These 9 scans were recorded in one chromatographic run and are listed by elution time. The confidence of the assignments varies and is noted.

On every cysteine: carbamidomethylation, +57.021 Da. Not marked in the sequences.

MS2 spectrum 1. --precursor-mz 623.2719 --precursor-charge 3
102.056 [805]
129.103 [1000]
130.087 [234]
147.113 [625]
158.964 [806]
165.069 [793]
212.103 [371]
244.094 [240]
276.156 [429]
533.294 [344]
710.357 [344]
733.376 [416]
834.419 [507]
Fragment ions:
m/z 102.056: imm(E)
m/z 129.103: y1-H2O
m/z 130.087: y1-NH3
m/z 147.113: y1
m/z 212.103: b2-CH4SO
m/z 276.156: y2
m/z 533.294: y4
m/z 733.376: y6
m/z 834.419: y7
Candidates, best first:
* M(+15.99)QNNTGENETAEKEEK | 0.90
Mods: oxidation on M1
Bonds covered: 5 of 15

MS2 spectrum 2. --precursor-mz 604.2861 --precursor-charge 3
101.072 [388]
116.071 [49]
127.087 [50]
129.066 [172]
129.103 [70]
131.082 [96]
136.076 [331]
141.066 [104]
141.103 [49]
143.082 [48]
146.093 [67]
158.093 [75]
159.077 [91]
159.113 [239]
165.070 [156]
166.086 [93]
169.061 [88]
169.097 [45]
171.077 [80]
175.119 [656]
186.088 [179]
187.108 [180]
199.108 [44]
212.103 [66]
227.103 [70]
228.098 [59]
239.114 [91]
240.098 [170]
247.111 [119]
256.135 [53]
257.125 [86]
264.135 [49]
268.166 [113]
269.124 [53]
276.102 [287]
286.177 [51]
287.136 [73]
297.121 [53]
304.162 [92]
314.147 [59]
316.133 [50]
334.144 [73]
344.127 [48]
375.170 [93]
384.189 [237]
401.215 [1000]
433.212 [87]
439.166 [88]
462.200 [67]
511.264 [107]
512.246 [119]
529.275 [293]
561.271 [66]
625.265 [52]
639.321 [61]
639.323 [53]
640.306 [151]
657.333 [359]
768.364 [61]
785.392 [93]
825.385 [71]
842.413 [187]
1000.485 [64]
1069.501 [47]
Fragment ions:
m/z 101.072: imm(Q)
m/z 131.082: int(GT-CO)
m/z 136.076: imm(Y)
m/z 141.066: int(GT-H2O)
m/z 158.093: y1-NH3
m/z 159.077: int(GT)
m/z 159.113: a2
m/z 169.097: b2-H2O
m/z 175.119: y1
m/z 186.088: int(GQ)
m/z 187.108: b2
m/z 199.108: int(PE-CO)
m/z 227.103: int(PE)
m/z 247.111: int(VM(+15.99))
m/z 256.135: y4-H2O²⁺
m/z 257.125: int(QQ)
m/z 268.166: b3-H2O
m/z 276.102: int(M(+15.99)Q)
m/z 286.177: b3
m/z 287.136: y2-NH3
m/z 304.162: y2
m/z 314.147: int(GQQ)
m/z 316.133: int(SVM(+15.99)-H2O)
m/z 334.144: int(SVM(+15.99))
m/z 375.170: int(VM(+15.99)Q)
m/z 384.189: y3-NH3
m/z 401.215: y3
m/z 433.212: b4
m/z 439.166: int(M(+15.99)QY)
m/z 462.200: int(SVM(+15.99)Q)
m/z 511.264: y4-H2O
m/z 512.246: y4-NH3
m/z 529.275: y4
m/z 561.271: b5
m/z 639.321: y5-H2O
m/z 640.306: y5-NH3
m/z 657.333: y5
m/z 768.364: y6-NH3
m/z 785.392: y6
m/z 825.385: y7-NH3
m/z 842.413: y7
m/z 1000.485: y9
m/z 1069.501: y10-H2O
Candidates, best first:
* VSVM(+15.99)QYSGTGQQQPER | 0.99
Mods: oxidation on M4
Bonds covered: 12 of 15

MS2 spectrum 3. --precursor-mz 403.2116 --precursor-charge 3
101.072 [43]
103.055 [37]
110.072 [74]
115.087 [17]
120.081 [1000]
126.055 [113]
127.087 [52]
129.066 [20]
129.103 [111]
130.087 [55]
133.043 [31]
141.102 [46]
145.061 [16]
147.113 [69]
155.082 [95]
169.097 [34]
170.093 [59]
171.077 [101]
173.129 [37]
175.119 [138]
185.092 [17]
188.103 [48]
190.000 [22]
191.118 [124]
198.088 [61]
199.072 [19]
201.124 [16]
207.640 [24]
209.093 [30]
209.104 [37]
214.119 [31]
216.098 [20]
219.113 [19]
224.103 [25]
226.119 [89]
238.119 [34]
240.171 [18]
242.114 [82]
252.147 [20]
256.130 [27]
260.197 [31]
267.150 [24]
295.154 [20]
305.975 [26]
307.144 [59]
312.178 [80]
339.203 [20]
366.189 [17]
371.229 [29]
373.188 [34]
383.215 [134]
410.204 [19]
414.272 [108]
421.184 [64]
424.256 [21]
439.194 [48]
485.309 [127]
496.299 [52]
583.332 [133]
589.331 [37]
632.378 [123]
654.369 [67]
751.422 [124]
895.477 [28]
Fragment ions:
m/z 101.072: a1
m/z 110.072: imm(H)
m/z 175.119: y1
m/z 188.103: a2
m/z 198.088: b2-H2O
m/z 199.072: b2-NH3
m/z 216.098: b2
m/z 224.103: int(SPG-H2O)
m/z 238.119: int(SPA-H2O)
m/z 242.114: int(SPG)
m/z 256.130: int(SPA)
m/z 295.154: y2-NH3
m/z 312.178: y2
m/z 366.189: y3-NH3
m/z 383.215: y3
m/z 410.204: int(PGSPA)
m/z 439.194: b5-H2O
m/z 496.299: y4
m/z 583.332: y5
m/z 654.369: y6
m/z 751.422: y7
m/z 895.477: y9
Candidates, best first:
* QSPGSPASLAHR | 0.99
Mods: none
Bonds covered: 9 of 11

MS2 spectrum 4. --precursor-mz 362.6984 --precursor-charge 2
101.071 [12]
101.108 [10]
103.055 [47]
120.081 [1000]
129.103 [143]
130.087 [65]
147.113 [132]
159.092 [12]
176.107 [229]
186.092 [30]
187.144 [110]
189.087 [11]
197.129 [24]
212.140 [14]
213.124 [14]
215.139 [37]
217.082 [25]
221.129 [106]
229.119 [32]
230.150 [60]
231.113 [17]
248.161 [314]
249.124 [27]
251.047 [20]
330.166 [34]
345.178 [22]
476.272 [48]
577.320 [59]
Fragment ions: no assignments
Candidates, best first: no reliable match

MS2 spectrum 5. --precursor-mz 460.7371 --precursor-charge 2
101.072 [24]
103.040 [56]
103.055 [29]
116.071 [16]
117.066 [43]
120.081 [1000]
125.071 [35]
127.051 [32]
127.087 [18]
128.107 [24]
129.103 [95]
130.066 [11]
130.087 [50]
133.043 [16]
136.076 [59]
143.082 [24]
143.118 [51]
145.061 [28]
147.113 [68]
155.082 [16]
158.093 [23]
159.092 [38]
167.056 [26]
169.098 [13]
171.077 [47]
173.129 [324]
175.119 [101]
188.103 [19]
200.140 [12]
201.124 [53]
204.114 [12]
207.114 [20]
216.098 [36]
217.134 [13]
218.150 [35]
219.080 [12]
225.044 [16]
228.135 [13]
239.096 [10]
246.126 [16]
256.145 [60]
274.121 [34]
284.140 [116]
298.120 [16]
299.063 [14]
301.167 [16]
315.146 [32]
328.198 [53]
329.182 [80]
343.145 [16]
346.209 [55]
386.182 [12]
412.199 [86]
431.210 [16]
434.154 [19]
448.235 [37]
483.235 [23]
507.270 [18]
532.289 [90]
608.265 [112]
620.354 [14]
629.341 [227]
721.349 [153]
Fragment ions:
m/z 101.072: imm(Q)
m/z 117.066: a2
m/z 120.081: imm(F)
m/z 127.051: b2-H2O
m/z 129.103: y1-H2O
m/z 130.087: y1-NH3
m/z 145.061: b2
m/z 147.113: y1
m/z 159.092: imm(W)
m/z 200.140: y2-H2O
m/z 201.124: y2-NH3
m/z 218.150: y2
m/z 256.145: int(PW-CO)
m/z 274.121: b3-H2O
m/z 284.140: int(PW)
m/z 315.146: int(WQ)
m/z 328.198: y3-H2O
m/z 329.182: y3-NH3
m/z 346.209: y3
m/z 386.182: int(WQA)
m/z 412.199: int(PWQ)
m/z 431.210: int(FPW)
m/z 483.235: int(PWQA)
m/z 532.289: y4
m/z 629.341: y5
Candidates, best first:
* GSFPWQAK | 0.95
Mods: none
Bonds covered: 6 of 7

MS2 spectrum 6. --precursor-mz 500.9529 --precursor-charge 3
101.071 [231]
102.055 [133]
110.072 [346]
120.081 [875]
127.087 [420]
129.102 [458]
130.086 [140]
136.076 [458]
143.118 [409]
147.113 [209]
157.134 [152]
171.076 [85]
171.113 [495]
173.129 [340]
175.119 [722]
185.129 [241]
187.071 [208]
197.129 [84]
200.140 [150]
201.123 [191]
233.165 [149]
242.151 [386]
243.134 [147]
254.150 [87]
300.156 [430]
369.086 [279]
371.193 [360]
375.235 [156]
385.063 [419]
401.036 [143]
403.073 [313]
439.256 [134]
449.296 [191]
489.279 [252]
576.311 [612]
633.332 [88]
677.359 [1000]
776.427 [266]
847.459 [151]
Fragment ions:
m/z 102.055: imm(E)
m/z 143.118: a2
m/z 171.113: b2
m/z 175.119: y1
m/z 242.151: int(AVA)
m/z 300.156: b3
m/z 371.193: int(GELA)
m/z 375.235: y3
m/z 489.279: y4
m/z 576.311: y5
m/z 677.359: y6
m/z 776.427: y7
m/z 847.459: y8
Candidates, best first:
* LGELAVAAVTSNTVR | 0.99
Mods: none
Bonds covered: 9 of 14

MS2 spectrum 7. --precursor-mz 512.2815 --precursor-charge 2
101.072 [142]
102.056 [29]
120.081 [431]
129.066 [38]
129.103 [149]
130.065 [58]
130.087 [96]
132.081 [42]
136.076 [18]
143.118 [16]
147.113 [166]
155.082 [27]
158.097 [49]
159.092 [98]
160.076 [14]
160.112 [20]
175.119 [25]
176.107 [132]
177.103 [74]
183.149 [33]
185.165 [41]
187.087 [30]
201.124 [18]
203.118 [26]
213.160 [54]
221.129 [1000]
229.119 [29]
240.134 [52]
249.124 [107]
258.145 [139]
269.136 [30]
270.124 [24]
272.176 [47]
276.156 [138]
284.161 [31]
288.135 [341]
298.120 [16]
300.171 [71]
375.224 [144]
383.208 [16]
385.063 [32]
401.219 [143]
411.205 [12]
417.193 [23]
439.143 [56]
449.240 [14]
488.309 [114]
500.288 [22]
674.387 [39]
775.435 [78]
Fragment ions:
m/z 102.056: imm(E)
m/z 120.081: imm(F)
m/z 129.103: y1-H2O
m/z 130.087: y1-NH3
m/z 147.113: y1
m/z 159.092: imm(W)
m/z 185.165: int(LV-CO)
m/z 201.124: int(VE-CO)
m/z 213.160: int(LV)
m/z 221.129: a2
m/z 229.119: int(VE)
m/z 249.124: b2
m/z 258.145: y2-H2O
m/z 270.124: int(TW-H2O)
m/z 272.176: int(WL-CO)
m/z 276.156: y2
m/z 288.135: int(TW)
m/z 300.171: int(WL)
m/z 375.224: y3
m/z 383.208: int(TWL-H2O)
m/z 401.219: int(TWL)
m/z 488.309: y4
m/z 500.288: int(TWLV)
m/z 674.387: y5
m/z 775.435: y6
Candidates, best first:
* TFTWLVEK | 0.99
Mods: none
Bonds covered: 6 of 7

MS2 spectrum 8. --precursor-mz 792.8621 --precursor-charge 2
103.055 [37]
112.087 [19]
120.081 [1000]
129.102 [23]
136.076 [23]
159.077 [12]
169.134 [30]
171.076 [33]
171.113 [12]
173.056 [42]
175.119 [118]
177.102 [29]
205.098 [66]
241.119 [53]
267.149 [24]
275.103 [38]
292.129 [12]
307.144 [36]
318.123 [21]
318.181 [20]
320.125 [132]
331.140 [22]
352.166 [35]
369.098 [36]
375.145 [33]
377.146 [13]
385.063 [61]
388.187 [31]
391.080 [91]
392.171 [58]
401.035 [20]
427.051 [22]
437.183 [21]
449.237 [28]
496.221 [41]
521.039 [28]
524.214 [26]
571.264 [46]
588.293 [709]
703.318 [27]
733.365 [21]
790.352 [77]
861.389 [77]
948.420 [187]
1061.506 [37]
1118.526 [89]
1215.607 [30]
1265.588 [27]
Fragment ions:
m/z 112.087: imm(R-NH3)
m/z 120.081: imm(F)
m/z 159.077: int(SA)
m/z 171.113: int(GL)
m/z 173.056: b2
m/z 175.119: y1
m/z 177.102: int(GF-CO)
m/z 205.098: int(GF)
m/z 292.129: a3
m/z 318.123: y2-NH3
m/z 318.181: int(FGL)
m/z 320.125: b3
m/z 352.166: int(GFF)
m/z 375.145: y3-NH3
m/z 392.171: y3
m/z 496.221: a5
m/z 524.214: b5
m/z 571.264: y5-NH3
m/z 588.293: y5
m/z 703.318: y6
m/z 790.352: y7
m/z 861.389: y8
m/z 948.420: y9
m/z 1061.506: y10
m/z 1118.526: y11
m/z 1265.588: y12
Candidates, best first:
* DGFFGLSASDPVGCR | 0.99
Mods: only the fixed ones
Bonds covered: 11 of 14

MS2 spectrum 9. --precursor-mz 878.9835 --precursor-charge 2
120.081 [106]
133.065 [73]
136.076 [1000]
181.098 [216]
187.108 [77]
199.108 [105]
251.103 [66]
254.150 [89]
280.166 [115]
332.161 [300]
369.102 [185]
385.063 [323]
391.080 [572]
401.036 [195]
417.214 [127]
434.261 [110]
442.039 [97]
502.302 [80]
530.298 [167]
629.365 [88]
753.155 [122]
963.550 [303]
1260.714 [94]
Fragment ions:
m/z 120.081: imm(F)
m/z 136.076: imm(Y)
m/z 181.098: int(PT-H2O)
m/z 187.108: b2
m/z 199.108: int(PT)
m/z 251.103: int(SY)
m/z 254.150: int(VPG)
m/z 332.161: b3-H2O
m/z 417.214: int(PGVY)
m/z 434.261: y4
m/z 530.298: int(PGVYI)
m/z 629.365: int(PGVYIV)
m/z 963.550: y9
m/z 1260.714: y12
Candidates, best first:
* VSYFPTVPGVYIVSTK | 0.90
Mods: none
Bonds covered: 4 of 15

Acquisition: Sample origin: Equus caballus. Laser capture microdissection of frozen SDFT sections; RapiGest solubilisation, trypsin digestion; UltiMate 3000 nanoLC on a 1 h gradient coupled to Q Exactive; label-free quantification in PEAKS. The sample: material: superficial digital flexor tendon interfascicular matrix. Cleaved with trypsin. Instrument for these spectra: Q Exactive.